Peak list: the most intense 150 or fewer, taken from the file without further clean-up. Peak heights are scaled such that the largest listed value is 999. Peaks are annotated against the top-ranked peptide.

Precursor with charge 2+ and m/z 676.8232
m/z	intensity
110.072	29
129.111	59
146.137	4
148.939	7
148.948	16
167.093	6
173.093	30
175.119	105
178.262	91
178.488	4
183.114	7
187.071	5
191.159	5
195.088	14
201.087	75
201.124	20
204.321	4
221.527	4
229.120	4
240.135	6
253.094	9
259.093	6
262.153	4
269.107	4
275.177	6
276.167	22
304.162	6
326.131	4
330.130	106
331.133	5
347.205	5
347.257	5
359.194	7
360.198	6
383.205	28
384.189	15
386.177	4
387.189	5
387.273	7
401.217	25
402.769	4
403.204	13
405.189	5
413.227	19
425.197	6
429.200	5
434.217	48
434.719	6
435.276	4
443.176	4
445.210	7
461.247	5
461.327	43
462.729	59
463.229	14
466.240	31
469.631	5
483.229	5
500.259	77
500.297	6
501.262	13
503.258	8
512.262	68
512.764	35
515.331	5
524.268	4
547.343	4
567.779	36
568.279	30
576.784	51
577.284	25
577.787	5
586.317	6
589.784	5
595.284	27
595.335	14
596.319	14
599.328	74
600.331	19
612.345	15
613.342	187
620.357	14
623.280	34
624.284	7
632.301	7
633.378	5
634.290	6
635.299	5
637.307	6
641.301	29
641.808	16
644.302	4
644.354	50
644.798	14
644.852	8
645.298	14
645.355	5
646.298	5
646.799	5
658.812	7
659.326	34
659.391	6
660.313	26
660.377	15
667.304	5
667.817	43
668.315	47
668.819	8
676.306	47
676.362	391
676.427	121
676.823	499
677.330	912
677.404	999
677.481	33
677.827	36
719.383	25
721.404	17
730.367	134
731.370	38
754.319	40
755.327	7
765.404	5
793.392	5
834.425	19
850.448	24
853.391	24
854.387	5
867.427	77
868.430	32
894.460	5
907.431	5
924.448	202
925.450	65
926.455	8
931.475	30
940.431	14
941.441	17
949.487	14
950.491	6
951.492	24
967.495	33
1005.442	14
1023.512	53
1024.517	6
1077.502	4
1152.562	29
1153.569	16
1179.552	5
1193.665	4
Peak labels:
175.12,y1
276.17,y2
413.23,y3
500.26,y4
599.33,y5
730.37,y6
867.43,y7
434.22,y7++
924.45,y8
462.73,y8++
1023.51,y9
512.26,y9++
1152.56,y10
576.78,y10++
641.30,y11++
201.09,b2
330.13,b3
429.20,b4
623.28,b6
754.32,b7
853.39,b8
483.23,y4-NH3
907.43,y8-NH3
503.26,y9-H2O++
567.78,y10-H2O++
632.30,y11-H2O++
173.09,a2
595.28,a6
667.82,prec-H2O++
668.32,prec-NH3++
676.82,prec++
167.09,internal GH-CO
195.09,internal GH
201.12,internal EV-CO
229.12,internal EV
259.09,internal EE
269.11,internal HM
326.13,internal GHM
425.20,internal VGHM
110.07,H immonium
331.13,b3 M+1
434.72,y7++ M+1
463.23,y8++ M+1
501.26,y4 M+1
512.76,y9++ M+1
568.28,y10-H2O++ M+1
577.28,y10++ M+1
577.79,y10++ M+2
600.33,y5 M+1
624.28,b6 M+1
641.81,y11++ M+1
668.82,prec-NH3++ M+1
731.37,y6 M+1
755.33,b7 M+1
854.39,b8 M+1
868.43,y7 M+1
925.45,y8 M+1
926.46,y8 M+2
1024.52,y9 M+1
1153.57,y10 M+1
Suggested sequence: AEEVGHMVSHTR
Reliability: near certain, 99%
Modifications: none
Calculated monoisotopic mass: 1351.6303 Da
Mass error: +1.2 ppm
Matched intensity: 40%
Bonds covered: 11 of 11
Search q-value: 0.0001
From protein: Methyl-accepting chemotaxis protein (mcpW, Q2K6D8)
Species: Rhizobium etli
Measured neutral mass: 1351.632 Da

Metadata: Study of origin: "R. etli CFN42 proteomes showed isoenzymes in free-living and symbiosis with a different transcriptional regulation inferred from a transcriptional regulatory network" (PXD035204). This one is from Rhizobium etli CFN 42. Experimental condition: strain: CFN42; material: free-living cells; setting: free-living culture; time: 6 h growth; medium: minimal medium with ammonium chloride and succinate. Protein cleavage by trypsin. Spectra were recorded on LTQ using HCD fragmentation.